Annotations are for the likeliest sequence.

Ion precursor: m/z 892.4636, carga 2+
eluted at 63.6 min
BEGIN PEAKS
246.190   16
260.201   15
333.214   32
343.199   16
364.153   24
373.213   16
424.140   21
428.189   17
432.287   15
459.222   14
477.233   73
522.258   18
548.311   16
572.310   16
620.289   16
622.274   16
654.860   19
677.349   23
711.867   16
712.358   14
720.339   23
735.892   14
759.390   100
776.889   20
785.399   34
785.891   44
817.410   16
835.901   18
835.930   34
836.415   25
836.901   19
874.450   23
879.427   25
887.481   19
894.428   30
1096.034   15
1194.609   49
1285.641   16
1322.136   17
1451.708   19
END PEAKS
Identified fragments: y3 +SVK 333.214, y4 +V 432.287, y7 +PDD 759.390, y8 +K 887.481, y11 +SGY 1194.609, y13²⁺ +DL 711.867, y14²⁺ +F 785.399, y15²⁺ +T 835.930, b4 477.233, b6 +LS 677.349, b13 1451.708, y14-NH3²⁺ 776.889, b4-H2O 459.222, b5-H2O 572.310, b8-H2O 879.427, internal TFD 364.153
Likeliest peptide: LTFDLSGYKPDDVSVK
Match confidence: confident, 99%
Also possible: none
Formula: C81H126N18O27
Calculated monoisotopic mass: 1782.9040 Da
Precursor error: +4.9 ppm
Share of listed intensity explained: 53%
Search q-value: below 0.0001
Measured neutral mass: 1782.913 Da
Order not shown by the fragments: G7-Y8, P10-D12, S14-K16

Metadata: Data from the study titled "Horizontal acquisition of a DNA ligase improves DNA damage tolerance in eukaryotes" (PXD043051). Sample: Adineta vaga. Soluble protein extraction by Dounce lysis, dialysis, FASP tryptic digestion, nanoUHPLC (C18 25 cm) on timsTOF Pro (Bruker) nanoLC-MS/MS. Sample conditions: material: whole animal soluble protein extract. Digestion enzyme: trypsin. The instrument in this experiment was timsTOF Pro.